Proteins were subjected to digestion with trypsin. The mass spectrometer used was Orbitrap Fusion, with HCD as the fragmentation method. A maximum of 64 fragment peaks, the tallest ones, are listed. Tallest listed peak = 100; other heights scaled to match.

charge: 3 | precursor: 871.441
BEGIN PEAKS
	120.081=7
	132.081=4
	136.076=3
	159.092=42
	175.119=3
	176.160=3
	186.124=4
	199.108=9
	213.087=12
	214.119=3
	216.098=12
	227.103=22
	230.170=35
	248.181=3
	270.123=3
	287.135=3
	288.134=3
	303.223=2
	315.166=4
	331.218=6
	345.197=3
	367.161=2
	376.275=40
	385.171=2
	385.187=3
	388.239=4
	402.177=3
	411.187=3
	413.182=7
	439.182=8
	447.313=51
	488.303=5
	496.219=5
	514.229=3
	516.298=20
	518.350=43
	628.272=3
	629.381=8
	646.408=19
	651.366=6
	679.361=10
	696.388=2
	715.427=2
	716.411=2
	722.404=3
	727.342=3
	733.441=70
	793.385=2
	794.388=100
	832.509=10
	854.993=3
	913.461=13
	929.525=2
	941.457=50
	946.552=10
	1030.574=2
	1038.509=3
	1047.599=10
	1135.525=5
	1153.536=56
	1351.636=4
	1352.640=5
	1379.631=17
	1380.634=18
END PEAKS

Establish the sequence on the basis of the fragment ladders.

Precursor neutral mass is 2611.301 Da (m/z 871.441, charge state 3+).

Start at 19.018 (water plus a proton) and follow the y series from the C-terminus:
y1 376.275: +357.257 = K(+229.16)
y2 447.313: +71.038 = A
y3 518.350: +71.037 = A
y4 646.408: +128.058 = Q
y5 733.441: +87.033 = S
y6 832.509: +99.068 = V
y7 946.552: +114.043 = N
y8 1047.599: +101.047 = T
Whole peptide (MH+) minus the last y ion: 1564.71 = an unresolved gap

b ladder, starting at 1.007 for a proton, read from the N-terminus:
b1 331.218: +330.211 = T with the terminal +229.16
b2 388.239: +57.021 = G
b3 516.298: +128.059 = Q
b4 679.361: +163.063 = Y
b5 794.388: +115.027 = D
b6 941.457: +147.069 = F
b7 1038.509: +97.052 = P
b8 1153.536: +115.027 = D
b10 1379.631: +226.095 = a gap that fits E + P (order open)

b 1379.631 plus y 1047.599 differs from the neutral mass plus two protons by 186.09 = W

Putting the steps together: [TMT6plex]-TGQYDFPD<226.095>WTNVSQAAK[TMT6plex]. This is not a full sequence.

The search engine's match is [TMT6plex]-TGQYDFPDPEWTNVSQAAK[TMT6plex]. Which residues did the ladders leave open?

Gap 226.095 -> PE (226.095)
Calculated mass 2611.296 Da; observed 2611.301 Da.

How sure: 0.99
Peaks accounted for:
mz,ion
120.081,immonium F
136.076,immonium Y
159.092,immonium W
186.124,int NV-CO
199.108,int PE-CO
213.087,int PD
214.119,int NV
216.098,int TN
227.103,int PE
230.170,tag ion
270.123,int WT-H2O
287.135,int SQA
288.134,int WT
303.223,a1
315.166,int TNV
331.218,b1
376.275,y1
388.239,b2
402.177,int WTN
413.182,int PEW
439.182,int PDPE
447.313,y2
488.303,a3
514.229,int PEWT
516.298,b3
518.350,y3
628.272,int PEWTN
629.381,y4-NH3
646.408,y4
651.366,a4
679.361,b4
715.427,y5-H2O
716.411,y5-NH3
727.342,int PEWTNV
733.441,y5
794.388,b5
832.509,y6
913.461,a6
929.525,y7-NH3
941.457,b6
946.552,y7
1030.574,y8-NH3
1038.509,b7
1047.599,y8
1135.525,b8-H2O
1153.536,b8
1351.636,a10
1352.640,a10 isotope
1379.631,b10
1380.634,b10 isotope